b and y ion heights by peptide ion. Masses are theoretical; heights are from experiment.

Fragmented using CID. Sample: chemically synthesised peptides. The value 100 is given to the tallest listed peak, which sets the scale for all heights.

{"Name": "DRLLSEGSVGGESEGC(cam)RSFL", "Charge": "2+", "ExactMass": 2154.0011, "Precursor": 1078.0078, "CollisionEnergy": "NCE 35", "peak_list": {"366.202": [1, "y3"], "385.219": [1, "b3"], "498.303": [1, "b4"], "522.303": [1, "y4"], "536.275": [1, "b11^2+"], "571.251": [1, "y10^2+"], "585.336": [1, "b5"], "644.312": [1, "b13^2+"], "649.296": [1, "y12^2+"], "682.334": [1, "y5"], "692.812": [1, "y13^2+"], "714.378": [6, "b6"], "721.322": [1, "y14^2+"], "737.344": [1, "b15^2+"], "739.356": [10, "y6"], "771.400": [1, "b7"], "817.360": [1, "b16^2+"], "829.360": [1, "y16^2+"], "858.432": [2, "b8"], "868.398": [2, "y7"], "885.902": [1, "y17^2+"], "895.410": [3, "b17^2+"], "938.926": [2, "b18^2+"], "942.444": [1, "y18^2+"], "955.430": [13, "y8"], "957.500": [3, "b9"], "1012.461": [14, "b19^2+"], "1014.521": [3, "b10"], "1020.494": [100, "y19^2+"], "1071.543": [1, "b11"], "1084.473": [2, "y9"], "1141.494": [2, "y10"], "1198.516": [6, "y11"], "1200.585": [8, "b12"], "1287.618": [1, "b13"], "1297.584": [2, "y12"], "1384.616": [1, "y13"], "1416.660": [8, "b14"], "1441.638": [12, "y14"], "1473.682": [1, "b15"], "1570.680": [1, "y15"], "1633.712": [1, "b16"], "1657.712": [2, "y16"], "1770.796": [1, "y17"], "1883.880": [1, "y18"]}}

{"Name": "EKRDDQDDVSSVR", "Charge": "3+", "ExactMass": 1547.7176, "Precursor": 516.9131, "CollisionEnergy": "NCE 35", "peak_list": {"175.119": [4, "y1"], "181.113": [1, "y3^2+"], "207.627": [1, "b3^2+"], "258.145": [1, "b2"], "265.140": [1, "b4^2+"], "274.164": [3, "y5^2+"], "274.187": [3, "y2"], "322.654": [8, "b5^2+"], "361.219": [14, "y3"], "386.683": [3, "b6^2+"], "389.190": [6, "y7^2+"], "414.246": [2, "b3"], "444.196": [31, "b7^2+"], "448.251": [76, "y4"], "453.220": [17, "y8^2+"], "501.710": [32, "b8^2+"], "510.733": [100, "y9^2+"], "529.273": [10, "b4"], "547.320": [31, "y5"], "551.244": [10, "b9^2+"], "568.247": [1, "y10^2+"], "594.760": [4, "b10^2+"], "638.276": [2, "b11^2+"], "644.300": [11, "b5"], "646.297": [9, "y11^2+"], "662.347": [28, "y6"], "687.810": [3, "b12^2+"], "710.345": [1, "y12^2+"], "772.358": [2, "b6"], "777.374": [13, "y7"], "887.385": [2, "b7"], "905.432": [5, "y8"], "1002.412": [1, "b8"], "1020.459": [1, "y9"], "1101.481": [1, "b9"], "1135.486": [1, "y10"]}}

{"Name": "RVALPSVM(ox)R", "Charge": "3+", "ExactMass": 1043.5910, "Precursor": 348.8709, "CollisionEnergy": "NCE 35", "peak_list": {"161.581": [1, "y2^2+"], "164.111": [1, "b3^2+"], "175.119": [3, "y1"], "211.115": [3, "y3^2+"], "220.653": [3, "b4^2+"], "254.631": [1, "y4^2+"], "256.177": [1, "b2"], "269.179": [6, "b5^2+"], "303.157": [64, "y5^2+"], "312.695": [10, "b6^2+"], "322.154": [14, "y2"], "327.214": [60, "b3"], "359.699": [1, "y6^2+"], "362.229": [2, "b7^2+"], "395.218": [3, "y7^2+"], "421.223": [8, "y3"], "435.747": [3, "b8^2+"], "440.298": [100, "b4"], "444.752": [1, "y8^2+"], "508.255": [10, "y4"], "537.351": [1, "b5"], "605.308": [6, "y5"], "624.383": [1, "b6"], "723.451": [1, "b7"]}}

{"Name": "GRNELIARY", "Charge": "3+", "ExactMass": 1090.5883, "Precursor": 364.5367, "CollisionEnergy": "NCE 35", "peak_list": {"169.595": [1, "y2^2+"], "182.081": [1, "y1"], "205.113": [2, "y3^2+"], "214.130": [1, "b2"], "229.111": [2, "b4^2+"], "261.655": [36, "y4^2+"], "285.653": [100, "b5^2+"], "318.197": [4, "y5^2+"], "328.173": [36, "b3"], "338.182": [3, "y2"], "342.195": [66, "b6^2+"], "377.714": [2, "b7^2+"], "382.719": [1, "y6^2+"], "409.219": [83, "y3"], "455.764": [4, "b8^2+"], "457.215": [11, "b4"], "517.791": [1, "y8^2+"], "522.303": [86, "y4"], "570.299": [28, "b5"], "635.388": [1, "y5"], "683.383": [1, "b6"]}}

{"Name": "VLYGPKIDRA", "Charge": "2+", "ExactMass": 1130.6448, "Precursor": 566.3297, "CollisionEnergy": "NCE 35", "peak_list": {"213.160": [6, "b2"], "246.156": [10, "y2"], "301.685": [1, "y5^2+"], "350.211": [9, "y6^2+"], "361.183": [4, "y3"], "376.223": [1, "b3"], "378.722": [17, "y7^2+"], "386.242": [1, "b7^2+"], "433.245": [2, "b4"], "460.253": [100, "y8^2+"], "474.267": [8, "y4"], "516.795": [31, "y9^2+"], "521.806": [11, "b9^2+"], "530.297": [1, "b5"], "602.362": [3, "y5"], "658.392": [1, "b6"], "699.415": [23, "y6"], "756.436": [28, "y7"], "771.476": [1, "b7"], "886.503": [9, "b8"], "919.500": [28, "y8"], "1032.584": [1, "y9"], "1042.604": [1, "b9"]}}

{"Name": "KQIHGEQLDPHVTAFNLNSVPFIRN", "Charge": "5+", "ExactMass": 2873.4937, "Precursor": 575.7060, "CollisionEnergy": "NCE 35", "peak_list": {"188.780": [1, "b5^3+"], "201.627": [1, "y3^2+"], "231.794": [1, "b6^3+"], "254.156": [1, "b4^2+"], "275.161": [1, "y4^2+"], "289.162": [1, "y2"], "312.175": [1, "b8^3+"], "323.687": [22, "y5^2+"], "347.188": [1, "b6^2+"], "370.245": [1, "b3"], "373.221": [2, "y6^2+"], "402.246": [2, "y3"], "411.217": [1, "b7^2+"], "416.737": [1, "y7^2+"], "461.577": [1, "b12^3+"], "467.759": [1, "b8^2+"], "473.759": [1, "y8^2+"], "495.260": [1, "b13^3+"], "507.304": [1, "b4"], "518.939": [1, "b14^3+"], "549.314": [25, "y4"], "564.325": [2, "b5"], "567.962": [1, "b15^3+"], "576.978": [1, "y15^3+"], "587.322": [1, "y10^2+"], "605.976": [7, "b16^3+"], "646.367": [100, "y5"], "647.671": [40, "y17^3+"], "660.857": [1, "y11^2+"], "681.685": [8, "b18^3+"], "685.365": [1, "y18^3+"], "691.862": [1, "b12^2+"], "693.368": [1, "b6"], "710.696": [12, "b19^3+"], "742.386": [1, "b13^2+"], "745.436": [2, "y6"], "771.066": [1, "y20^3+"], "776.069": [1, "b21^3+"], "777.905": [1, "b14^2+"], "790.073": [1, "y21^3+"], "796.433": [1, "y14^2+"], "821.426": [1, "b7"], "825.092": [1, "b22^3+"], "832.468": [1, "y7"], "835.759": [1, "y22^3+"], "851.439": [1, "b15^2+"], "873.454": [1, "y23^3+"], "908.460": [3, "b16^2+"], "913.489": [1, "y16^2+"], "914.821": [1, "b24^3+"], "934.510": [1, "b8"], "946.510": [1, "y8"], "965.003": [2, "b17^2+"], "971.003": [1, "y17^2+"], "1022.024": [1, "b18^2+"], "1027.545": [1, "y18^2+"], "1049.537": [1, "b9"], "1059.595": [1, "y9"], "1065.540": [1, "b19^2+"], "1163.601": [1, "b21^2+"], "1173.637": [1, "y10"], "1373.707": [1, "y24^2+"], "1382.718": [1, "b12"]}}

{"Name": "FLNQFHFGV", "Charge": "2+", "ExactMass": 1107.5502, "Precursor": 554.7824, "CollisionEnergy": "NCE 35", "peak_list": {"175.108": [1, "y2"], "230.121": [1, "y4^2+"], "261.160": [24, "b2"], "322.176": [8, "y3"], "367.685": [1, "y6^2+"], "375.203": [8, "b3"], "394.198": [1, "b6^2+"], "424.706": [13, "y7^2+"], "459.235": [19, "y4"], "467.732": [5, "b7^2+"], "481.248": [7, "y8^2+"], "496.243": [10, "b8^2+"], "503.261": [13, "b4"], "606.303": [30, "y5"], "650.330": [6, "b5"], "734.362": [14, "y6"], "787.389": [14, "b6"], "848.405": [100, "y7"], "934.457": [3, "b7"], "961.489": [4, "y8"], "991.478": [2, "b8"]}}

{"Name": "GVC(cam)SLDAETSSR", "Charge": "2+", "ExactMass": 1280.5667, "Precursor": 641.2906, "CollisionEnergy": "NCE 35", "peak_list": {"262.151": [6, "y2"], "317.128": [9, "b3"], "325.659": [1, "y6^2+"], "349.183": [12, "y3"], "383.172": [1, "y7^2+"], "404.160": [3, "b4"], "439.714": [1, "y8^2+"], "450.231": [24, "y4"], "483.230": [2, "y9^2+"], "517.244": [17, "b5"], "563.246": [100, "y10^2+"], "579.273": [19, "y5"], "612.780": [1, "y11^2+"], "632.271": [20, "b6"], "650.310": [20, "y6"], "703.308": [10, "b7"], "765.337": [71, "y7"], "832.351": [13, "b8"], "878.421": [14, "y8"], "933.398": [9, "b9"], "965.453": [27, "y9"], "1020.430": [5, "b10"], "1107.462": [2, "b11"], "1125.484": [6, "y10"]}}

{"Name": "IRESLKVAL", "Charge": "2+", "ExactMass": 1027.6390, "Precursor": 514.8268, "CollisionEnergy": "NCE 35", "peak_list": {"203.139": [9, "y2"], "243.637": [1, "b4^2+"], "270.192": [3, "b2"], "272.197": [1, "y5^2+"], "300.179": [1, "b5^2+"], "302.207": [4, "y3"], "364.227": [10, "b6^2+"], "380.234": [1, "y7^2+"], "413.761": [100, "b7^2+"], "430.302": [4, "y4"], "449.279": [99, "b8^2+"], "458.285": [27, "y8^2+"], "486.267": [5, "b4"], "543.386": [1, "y5"], "599.351": [31, "b5"], "630.419": [1, "y6"], "727.446": [54, "b6"], "759.461": [2, "y7"], "826.515": [19, "b7"], "897.552": [1, "b8"], "915.562": [1, "y8"]}}

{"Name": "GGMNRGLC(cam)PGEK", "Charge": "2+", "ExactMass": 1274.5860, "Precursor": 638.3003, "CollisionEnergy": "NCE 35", "peak_list": {"246.091": [1, "b3"], "276.155": [4, "y2"], "287.132": [1, "b6^2+"], "333.177": [7, "y3"], "352.176": [1, "y6^2+"], "360.134": [1, "b4"], "380.687": [1, "y7^2+"], "423.689": [1, "b8^2+"], "430.230": [89, "y4"], "458.737": [2, "y8^2+"], "472.215": [1, "b9^2+"], "500.726": [3, "b10^2+"], "515.759": [3, "y9^2+"], "516.235": [12, "b5"], "565.247": [10, "b11^2+"], "573.256": [11, "b6"], "581.279": [6, "y10^2+"], "590.260": [22, "y5"], "609.790": [31, "y11^2+"], "686.340": [34, "b7"], "703.344": [3, "y6"], "760.366": [14, "y7"], "846.371": [100, "b8"], "916.467": [2, "y8"], "943.424": [2, "b9"], "1000.445": [15, "b10"], "1030.510": [3, "y9"], "1129.488": [42, "b11"], "1161.550": [1, "y10"], "1218.572": [1, "y11"]}}

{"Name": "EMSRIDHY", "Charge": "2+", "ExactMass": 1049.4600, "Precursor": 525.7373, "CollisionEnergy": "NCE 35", "peak_list": {"182.081": [8, "y1"], "261.090": [1, "b2"], "274.129": [1, "y4^2+"], "309.157": [1, "b5^2+"], "319.140": [17, "y2"], "348.122": [1, "b3"], "352.180": [1, "y5^2+"], "395.696": [4, "y6^2+"], "434.167": [6, "y3"], "435.200": [100, "b7^2+"], "461.216": [19, "y7^2+"], "504.223": [8, "b4"], "547.251": [3, "y4"], "617.308": [6, "b5"], "703.352": [1, "y5"], "732.334": [34, "b6"], "790.384": [12, "y6"], "869.393": [19, "b7"], "921.425": [1, "y7"]}}

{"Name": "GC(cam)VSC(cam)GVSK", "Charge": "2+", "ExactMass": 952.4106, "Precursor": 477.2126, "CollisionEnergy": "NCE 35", "peak_list": {"147.113": [4, "y1"], "218.059": [33, "b2"], "234.145": [22, "y2"], "317.128": [21, "b3"], "319.152": [3, "y6^2+"], "333.213": [3, "y3"], "368.687": [3, "y7^2+"], "390.235": [21, "y4"], "404.160": [24, "b4"], "448.702": [45, "y8^2+"], "550.265": [13, "y5"], "564.190": [4, "b5"], "621.212": [3, "b6"], "637.297": [100, "y6"], "720.280": [14, "b7"], "736.366": [76, "y7"], "807.312": [12, "b8"], "896.396": [1, "y8"]}}